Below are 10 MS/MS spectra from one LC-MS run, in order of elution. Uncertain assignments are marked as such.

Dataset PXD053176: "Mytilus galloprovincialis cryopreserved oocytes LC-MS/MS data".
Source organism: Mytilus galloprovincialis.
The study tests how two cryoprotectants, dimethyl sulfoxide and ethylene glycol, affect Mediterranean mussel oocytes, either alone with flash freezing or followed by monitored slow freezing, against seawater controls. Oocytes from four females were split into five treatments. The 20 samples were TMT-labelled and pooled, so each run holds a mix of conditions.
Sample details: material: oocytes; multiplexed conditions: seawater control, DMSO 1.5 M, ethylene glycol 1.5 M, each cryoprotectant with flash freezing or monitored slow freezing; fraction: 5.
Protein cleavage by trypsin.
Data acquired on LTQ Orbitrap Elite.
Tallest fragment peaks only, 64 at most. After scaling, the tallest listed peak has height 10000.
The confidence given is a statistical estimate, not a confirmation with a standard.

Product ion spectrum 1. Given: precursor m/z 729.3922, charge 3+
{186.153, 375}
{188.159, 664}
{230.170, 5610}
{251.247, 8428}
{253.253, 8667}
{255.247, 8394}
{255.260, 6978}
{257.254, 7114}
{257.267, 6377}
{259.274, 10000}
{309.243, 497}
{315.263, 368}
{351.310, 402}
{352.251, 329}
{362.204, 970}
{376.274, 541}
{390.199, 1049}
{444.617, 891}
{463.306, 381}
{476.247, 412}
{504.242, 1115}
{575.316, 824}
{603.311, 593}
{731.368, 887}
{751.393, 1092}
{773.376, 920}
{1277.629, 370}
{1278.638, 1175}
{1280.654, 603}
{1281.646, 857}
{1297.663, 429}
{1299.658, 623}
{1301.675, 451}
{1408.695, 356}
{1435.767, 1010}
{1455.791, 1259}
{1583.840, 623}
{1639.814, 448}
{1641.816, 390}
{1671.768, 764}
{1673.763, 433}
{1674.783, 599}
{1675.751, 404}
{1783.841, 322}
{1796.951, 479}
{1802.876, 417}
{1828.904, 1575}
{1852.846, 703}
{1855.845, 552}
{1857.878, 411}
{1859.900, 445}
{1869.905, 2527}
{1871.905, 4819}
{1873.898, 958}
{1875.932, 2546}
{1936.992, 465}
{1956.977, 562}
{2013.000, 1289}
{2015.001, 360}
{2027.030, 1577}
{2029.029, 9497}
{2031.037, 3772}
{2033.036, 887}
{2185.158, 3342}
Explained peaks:
  376.274 y1+
  463.306 y2+
  751.393 y4+
  1455.791 y8+
  1583.840 y9+
  1796.951 y11+
  390.199 b1+
  504.242 b2+
  603.311 b3+
  731.368 b4+
  1435.767 b8+
  362.204 a1+
  476.247 a2+
  575.316 a3+
  230.170 cleaved tag
Peptide: [TMT6plex]-C[Carbamidomethyl]NVQPIK[TMT6plex]DQC[Carbamidomethyl]SK[TMT6plex], carrying a sodium ion in place of a proton (+21.982 Da) at an undetermined site
Reliability: 0.40
Measured neutral mass: 2185.155 Da

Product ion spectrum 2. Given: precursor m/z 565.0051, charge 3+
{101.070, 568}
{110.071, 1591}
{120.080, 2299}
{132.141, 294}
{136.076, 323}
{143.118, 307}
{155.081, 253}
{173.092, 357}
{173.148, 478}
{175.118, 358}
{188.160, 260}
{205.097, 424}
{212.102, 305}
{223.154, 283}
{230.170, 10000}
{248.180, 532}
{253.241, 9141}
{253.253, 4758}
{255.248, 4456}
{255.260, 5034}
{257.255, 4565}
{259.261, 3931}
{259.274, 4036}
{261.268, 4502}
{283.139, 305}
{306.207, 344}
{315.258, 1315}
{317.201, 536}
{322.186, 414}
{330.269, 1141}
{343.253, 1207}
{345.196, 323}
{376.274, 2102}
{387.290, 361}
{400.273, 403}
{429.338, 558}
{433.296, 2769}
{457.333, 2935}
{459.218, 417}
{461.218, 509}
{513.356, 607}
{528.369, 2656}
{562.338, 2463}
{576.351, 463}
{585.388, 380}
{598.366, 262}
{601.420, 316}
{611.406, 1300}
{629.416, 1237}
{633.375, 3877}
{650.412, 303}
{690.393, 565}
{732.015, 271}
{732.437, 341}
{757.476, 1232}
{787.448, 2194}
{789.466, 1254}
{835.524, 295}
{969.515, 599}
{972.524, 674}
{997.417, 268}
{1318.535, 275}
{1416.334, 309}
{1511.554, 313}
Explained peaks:
  376.274 y1+
  433.296 y2+
  562.338 y3+
  633.375 y4+
  732.437 y5+
  789.466 y6+
  457.333 b2+
  528.369 b3+
  629.416 b4+
  757.476 b5+
  611.406 b4-H2O+
  306.207 b4-H2O++
  330.269 a1+
  429.338 a2+
  601.420 a4+
  101.070 imm(Q)
  120.080 imm(F)
  230.170 cleaved tag
Peptide: K[TMT6plex]VATQFGVAEGK[TMT6plex]
Reliability: 0.95
Theoretical neutral mass: 1691.9976 Da | Measured neutral mass: 1691.993 Da

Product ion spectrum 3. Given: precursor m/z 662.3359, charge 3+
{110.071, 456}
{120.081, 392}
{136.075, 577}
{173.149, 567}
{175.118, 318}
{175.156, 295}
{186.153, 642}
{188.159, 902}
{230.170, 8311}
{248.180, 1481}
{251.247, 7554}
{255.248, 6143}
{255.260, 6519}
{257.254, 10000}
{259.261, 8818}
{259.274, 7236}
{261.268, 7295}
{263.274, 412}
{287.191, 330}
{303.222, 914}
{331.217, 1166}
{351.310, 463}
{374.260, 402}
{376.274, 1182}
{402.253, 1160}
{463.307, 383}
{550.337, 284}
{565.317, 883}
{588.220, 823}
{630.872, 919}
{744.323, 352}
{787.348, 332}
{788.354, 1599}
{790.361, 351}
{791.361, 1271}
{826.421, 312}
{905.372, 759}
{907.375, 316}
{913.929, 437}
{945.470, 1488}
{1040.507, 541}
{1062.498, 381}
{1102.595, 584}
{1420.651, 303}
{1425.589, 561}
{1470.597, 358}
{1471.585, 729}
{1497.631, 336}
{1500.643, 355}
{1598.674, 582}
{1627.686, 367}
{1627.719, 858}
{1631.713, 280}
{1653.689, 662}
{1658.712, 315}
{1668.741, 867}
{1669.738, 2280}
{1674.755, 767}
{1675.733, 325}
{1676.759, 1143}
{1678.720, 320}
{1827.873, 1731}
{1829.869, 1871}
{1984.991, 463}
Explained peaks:
  376.274 y1+
  463.307 y2+
  550.337 y3+
  331.217 b1+
  402.253 b2+
  565.317 b3+
  826.421 b5+
  1062.498 b7+
  303.222 a1+
  374.260 a2+
  1984.991 precursor+
  120.081 imm(F)
  136.075 imm(Y)
  230.170 cleaved tag
Peptide: [TMT6plex]-TAYFNVDTQGSSSK[TMT6plex] plus a sodium ion in place of a proton (+21.982 Da), site not determined
Reliability: 0.40
Measured neutral mass: 1983.986 Da

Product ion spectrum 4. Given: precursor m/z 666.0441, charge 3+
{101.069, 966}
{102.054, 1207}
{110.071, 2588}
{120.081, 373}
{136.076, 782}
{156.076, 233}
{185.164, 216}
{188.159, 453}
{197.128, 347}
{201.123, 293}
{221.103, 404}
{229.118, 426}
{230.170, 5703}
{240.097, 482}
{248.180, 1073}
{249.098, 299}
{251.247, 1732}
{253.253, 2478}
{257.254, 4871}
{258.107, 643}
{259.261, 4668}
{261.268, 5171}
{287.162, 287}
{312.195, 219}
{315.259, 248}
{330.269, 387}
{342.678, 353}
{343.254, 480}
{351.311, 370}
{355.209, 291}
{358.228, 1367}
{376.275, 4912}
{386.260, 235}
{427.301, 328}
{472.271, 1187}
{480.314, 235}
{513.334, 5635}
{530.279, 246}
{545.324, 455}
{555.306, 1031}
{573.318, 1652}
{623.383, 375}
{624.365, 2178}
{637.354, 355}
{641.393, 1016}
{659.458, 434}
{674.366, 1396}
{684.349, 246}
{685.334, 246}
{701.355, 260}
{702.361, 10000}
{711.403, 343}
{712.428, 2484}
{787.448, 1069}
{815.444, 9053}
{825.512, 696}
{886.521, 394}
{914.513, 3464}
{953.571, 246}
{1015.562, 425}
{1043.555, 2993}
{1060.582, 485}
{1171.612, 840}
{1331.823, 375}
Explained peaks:
  376.275 y1+
  513.334 y2+
  641.393 y3+
  712.428 y4+
  825.512 y5+
  953.571 y6+
  358.228 b1+
  472.271 b2+
  573.318 b3+
  702.361 b4+
  815.444 b5+
  914.513 b6+
  1043.555 b7+
  1171.612 b8+
  623.383 y3-H2O+
  624.365 y3-NH3+
  555.306 b3-H2O+
  684.349 b4-H2O+
  685.334 b4-NH3+
  545.324 a3+
  674.366 a4+
  787.448 a5+
  886.521 a6+
  1015.562 a7+
  201.123 internal VE-CO
  229.118 internal VE
  240.097 internal EQ-H2O
  258.107 internal EQ
  102.054 imm(E)
  110.071 imm(H)
  230.170 cleaved tag
Peptide: [TMT6plex]-QNTELVEQLAQHK[TMT6plex]
Reliability: 0.75
Measured neutral mass: 1995.110 Da

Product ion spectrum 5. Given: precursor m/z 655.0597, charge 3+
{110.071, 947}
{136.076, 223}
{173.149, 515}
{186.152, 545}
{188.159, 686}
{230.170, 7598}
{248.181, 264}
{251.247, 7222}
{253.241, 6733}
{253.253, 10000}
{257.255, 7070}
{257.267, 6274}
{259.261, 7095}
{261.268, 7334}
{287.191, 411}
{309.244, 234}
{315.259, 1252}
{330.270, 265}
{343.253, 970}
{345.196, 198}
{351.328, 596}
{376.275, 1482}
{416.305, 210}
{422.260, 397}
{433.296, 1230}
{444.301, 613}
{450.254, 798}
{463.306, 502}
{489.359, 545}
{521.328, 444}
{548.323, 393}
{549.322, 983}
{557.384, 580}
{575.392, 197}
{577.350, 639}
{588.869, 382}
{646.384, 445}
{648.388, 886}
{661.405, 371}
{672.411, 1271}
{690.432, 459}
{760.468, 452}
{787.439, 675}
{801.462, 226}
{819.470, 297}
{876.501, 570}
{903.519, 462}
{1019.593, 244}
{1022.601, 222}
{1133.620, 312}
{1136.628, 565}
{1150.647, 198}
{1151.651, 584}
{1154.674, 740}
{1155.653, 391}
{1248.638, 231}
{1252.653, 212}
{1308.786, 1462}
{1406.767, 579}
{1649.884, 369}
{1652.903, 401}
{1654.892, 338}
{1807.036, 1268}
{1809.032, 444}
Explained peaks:
  376.275 y1+
  463.306 y2+
  577.350 y3+
  690.432 y4+
  819.470 y5+
  588.869 y6++
  646.384 y7++
  343.253 b1+
  444.301 b2+
  557.384 b3+
  672.411 b4+
  787.439 b5+
  801.462 y5-H2O+
  315.259 a1+
  416.305 a2+
  230.170 cleaved tag
Peptide: [TMT6plex]-LTLN[Deamidated]DK[TMT6plex]EINSK[TMT6plex]
Reliability: 0.90
Theoretical neutral mass: 1962.1606 Da | Source protein: VWFD domain-containing protein (MGAL_10B092382A, A0A8B6HNF8) | Position in protein: 1335-1345 | Measured neutral mass: 1962.157 Da

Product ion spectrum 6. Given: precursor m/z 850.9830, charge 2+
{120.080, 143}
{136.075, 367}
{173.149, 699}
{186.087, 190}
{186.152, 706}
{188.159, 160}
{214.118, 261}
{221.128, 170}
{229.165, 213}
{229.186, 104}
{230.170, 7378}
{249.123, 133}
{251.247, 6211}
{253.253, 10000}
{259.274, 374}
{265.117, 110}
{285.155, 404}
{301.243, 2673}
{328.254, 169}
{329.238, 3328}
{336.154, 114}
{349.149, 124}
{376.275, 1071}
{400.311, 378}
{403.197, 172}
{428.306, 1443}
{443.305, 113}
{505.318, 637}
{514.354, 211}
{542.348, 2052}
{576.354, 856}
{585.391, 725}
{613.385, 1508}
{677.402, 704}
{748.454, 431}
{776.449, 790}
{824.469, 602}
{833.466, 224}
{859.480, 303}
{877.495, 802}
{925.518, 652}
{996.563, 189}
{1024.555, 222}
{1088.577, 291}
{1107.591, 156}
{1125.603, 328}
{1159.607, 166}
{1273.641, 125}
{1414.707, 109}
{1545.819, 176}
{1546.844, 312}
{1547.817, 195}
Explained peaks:
  376.275 y1+
  505.318 y2+
  576.354 y3+
  677.402 y4+
  824.469 y5+
  925.518 y6+
  1088.577 y7+
  1159.607 y8+
  329.238 b1+
  428.306 b2+
  542.348 b3+
  613.385 b4+
  776.449 b5+
  877.495 b6+
  1024.555 b7+
  1125.603 b8+
  859.480 b6-H2O+
  1107.591 b8-H2O+
  301.243 a1+
  400.311 a2+
  514.354 a3+
  585.391 a4+
  748.454 a5+
  996.563 a7+
  285.155 internal VNA
  336.154 internal AYT
  349.149 internal NAY
  120.080 imm(F)
  136.075 imm(Y)
  230.170 cleaved tag
Peptide: [TMT6plex]-VVNAYTFTAEK[TMT6plex]
Reliability: 0.75
Measured neutral mass: 1699.951 Da

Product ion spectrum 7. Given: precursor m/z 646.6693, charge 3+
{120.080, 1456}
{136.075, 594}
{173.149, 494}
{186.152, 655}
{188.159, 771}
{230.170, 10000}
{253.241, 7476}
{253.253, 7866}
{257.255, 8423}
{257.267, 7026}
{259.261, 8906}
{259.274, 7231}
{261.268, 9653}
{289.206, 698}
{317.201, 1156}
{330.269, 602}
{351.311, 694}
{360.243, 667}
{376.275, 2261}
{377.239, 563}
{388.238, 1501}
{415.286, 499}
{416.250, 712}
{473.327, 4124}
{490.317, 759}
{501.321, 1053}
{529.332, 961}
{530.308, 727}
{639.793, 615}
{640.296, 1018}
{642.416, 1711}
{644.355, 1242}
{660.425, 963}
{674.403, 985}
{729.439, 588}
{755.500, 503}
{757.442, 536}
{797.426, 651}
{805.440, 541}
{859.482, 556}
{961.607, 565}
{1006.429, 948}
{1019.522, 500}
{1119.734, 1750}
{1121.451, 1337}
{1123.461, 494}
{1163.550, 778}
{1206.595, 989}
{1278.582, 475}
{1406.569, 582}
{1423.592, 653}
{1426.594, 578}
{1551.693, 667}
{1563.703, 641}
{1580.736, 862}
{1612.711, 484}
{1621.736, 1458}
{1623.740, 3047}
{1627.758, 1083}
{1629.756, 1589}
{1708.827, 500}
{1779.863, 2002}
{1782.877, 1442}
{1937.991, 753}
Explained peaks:
  376.275 y1+
  490.317 y2+
  660.425 y4+
  317.201 b1+
  388.238 b2+
  501.321 b3+
  1163.550 b8+
  1278.582 b9+
  642.416 y4-H2O+
  757.442 y5-H2O+
  289.206 a1+
  360.243 a2+
  473.327 a3+
  1937.991 precursor+
  120.080 imm(F)
  136.075 imm(Y)
  230.170 cleaved tag
Peptide: [TMT6plex]-SALYQSFDDAVNK[TMT6plex] with a sodium ion in place of a proton (+21.982 Da); the site is not settled
Reliability: 0.40
Measured neutral mass: 1936.986 Da

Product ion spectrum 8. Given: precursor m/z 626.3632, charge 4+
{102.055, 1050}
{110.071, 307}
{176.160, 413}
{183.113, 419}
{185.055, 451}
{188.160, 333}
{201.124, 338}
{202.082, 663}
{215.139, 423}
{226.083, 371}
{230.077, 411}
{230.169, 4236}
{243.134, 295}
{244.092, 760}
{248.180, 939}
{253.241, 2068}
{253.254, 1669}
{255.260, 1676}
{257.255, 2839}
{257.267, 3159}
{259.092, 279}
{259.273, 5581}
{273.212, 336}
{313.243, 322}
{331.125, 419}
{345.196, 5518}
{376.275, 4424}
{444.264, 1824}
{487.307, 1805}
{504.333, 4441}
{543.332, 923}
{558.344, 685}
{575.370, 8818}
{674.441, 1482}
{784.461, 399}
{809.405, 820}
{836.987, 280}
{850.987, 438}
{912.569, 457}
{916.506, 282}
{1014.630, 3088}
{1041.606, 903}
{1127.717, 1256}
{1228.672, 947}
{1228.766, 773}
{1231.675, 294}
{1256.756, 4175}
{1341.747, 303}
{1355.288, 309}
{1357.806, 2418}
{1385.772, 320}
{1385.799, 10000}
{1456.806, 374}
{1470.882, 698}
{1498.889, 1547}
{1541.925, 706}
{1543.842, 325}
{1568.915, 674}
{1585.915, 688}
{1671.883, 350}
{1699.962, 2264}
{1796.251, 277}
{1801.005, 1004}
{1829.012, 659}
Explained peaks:
  376.275 y1+
  504.333 y2+
  575.370 y3+
  674.441 y4+
  345.196 b1+
  444.264 b2+
  543.332 b3+
  1014.630 b5+
  1127.717 b6+
  1256.756 b7+
  1385.799 b8+
  1498.889 b9+
  1585.915 b10+
  1699.962 b11+
  1829.012 b12+
  487.307 y2-NH3+
  558.344 y3-NH3+
  1228.672 y9-H2O+
  784.461 b10-H2O++
  1228.766 a7+
  1357.806 a8+
  1470.882 a9+
  1801.005 a12+
  183.113 internal IS-H2O
  201.124 internal IS
  202.082 internal SN
  215.139 internal LE-CO
  226.083 internal NE-H2O
  243.134 internal LE
  244.092 internal NE
  259.092 internal EE
  331.125 internal SNE
  102.055 imm(E)
  230.169 cleaved tag
Peptide: [TMT6plex]-N[Deamidated]VVNK[TMT6plex]LEEISNEVAQK[TMT6plex]
Reliability: 0.99
Theoretical neutral mass: 2501.4310 Da | Source protein: Vitellogenin (MGAL_10B083961, A0A8B6F3S5) | Position in protein: 1673-1688 | Measured neutral mass: 2501.424 Da

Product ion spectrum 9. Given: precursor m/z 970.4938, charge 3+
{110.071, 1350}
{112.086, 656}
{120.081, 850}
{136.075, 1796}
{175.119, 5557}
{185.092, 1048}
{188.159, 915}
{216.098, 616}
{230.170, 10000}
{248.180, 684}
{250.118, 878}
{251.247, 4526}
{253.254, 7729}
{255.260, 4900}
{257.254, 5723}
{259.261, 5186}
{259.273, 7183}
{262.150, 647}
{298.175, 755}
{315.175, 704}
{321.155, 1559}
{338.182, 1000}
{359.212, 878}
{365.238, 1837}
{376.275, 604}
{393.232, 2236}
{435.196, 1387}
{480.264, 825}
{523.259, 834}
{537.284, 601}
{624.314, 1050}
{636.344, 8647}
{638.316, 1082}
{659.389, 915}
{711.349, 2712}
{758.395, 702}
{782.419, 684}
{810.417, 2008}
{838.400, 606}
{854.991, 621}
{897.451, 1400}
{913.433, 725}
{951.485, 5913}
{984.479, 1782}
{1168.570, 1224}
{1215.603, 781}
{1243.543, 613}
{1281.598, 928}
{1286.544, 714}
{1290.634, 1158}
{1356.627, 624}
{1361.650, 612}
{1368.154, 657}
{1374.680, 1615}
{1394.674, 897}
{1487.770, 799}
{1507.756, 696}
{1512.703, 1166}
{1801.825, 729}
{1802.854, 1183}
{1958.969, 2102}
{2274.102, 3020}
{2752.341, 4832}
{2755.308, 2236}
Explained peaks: no assignments
Peptide: none found
Measured neutral mass: 2908.460 Da

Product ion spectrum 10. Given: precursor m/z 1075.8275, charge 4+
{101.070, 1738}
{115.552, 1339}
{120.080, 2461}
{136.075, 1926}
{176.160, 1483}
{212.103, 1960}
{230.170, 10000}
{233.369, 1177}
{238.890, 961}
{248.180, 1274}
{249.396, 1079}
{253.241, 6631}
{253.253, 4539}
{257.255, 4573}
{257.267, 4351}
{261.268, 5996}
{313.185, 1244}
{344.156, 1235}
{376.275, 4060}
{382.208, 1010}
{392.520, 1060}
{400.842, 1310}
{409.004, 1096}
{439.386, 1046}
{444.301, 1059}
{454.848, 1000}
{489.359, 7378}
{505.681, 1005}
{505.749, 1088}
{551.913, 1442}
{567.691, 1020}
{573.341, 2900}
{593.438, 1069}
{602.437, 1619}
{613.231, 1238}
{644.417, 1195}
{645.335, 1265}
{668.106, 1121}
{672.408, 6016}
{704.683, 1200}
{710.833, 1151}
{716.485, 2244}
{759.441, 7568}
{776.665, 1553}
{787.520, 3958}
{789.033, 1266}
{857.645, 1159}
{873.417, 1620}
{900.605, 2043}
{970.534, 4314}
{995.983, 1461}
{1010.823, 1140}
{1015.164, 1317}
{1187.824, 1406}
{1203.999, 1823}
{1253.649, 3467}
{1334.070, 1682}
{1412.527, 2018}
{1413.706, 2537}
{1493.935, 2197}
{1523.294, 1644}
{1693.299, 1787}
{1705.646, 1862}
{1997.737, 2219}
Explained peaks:
  376.275 y1+
  489.359 y2+
  602.437 y3+
  716.485 y4+
  787.520 y5+
  900.605 y6+
  444.301 b2+
  573.341 b3+
  672.408 b4+
  759.441 b5+
  970.534 b7+
  644.417 a4+
  313.185 internal QLA
  344.156 internal QSQ
  101.070 imm(Q)
  120.080 imm(F)
  136.075 imm(Y)
  230.170 cleaved tag
Peptide: [TMT6plex]-LTEVSPNLTQYEK[TMT6plex]VEEANYFN[Deamidated]QSQQLANLLK[TMT6plex]
Reliability: 0.30
Alternative assignments: [TMT6plex]-LTEVSPNLTQYEK[TMT6plex]VEEAN[Deamidated]YFNQSQQLANLLK[TMT6plex] [0.30]; [TMT6plex]-LTEVSPNLTQ[Deamidated]YEK[TMT6plex]VEEANYFNQSQQLANLLK[TMT6plex] [0.10]; [TMT6plex]-LTEVSPNLTQYEK[TMT6plex]VEEANYFNQ[Deamidated]SQQLANLLK[TMT6plex] [0.05]
Measured neutral mass: 4299.281 Da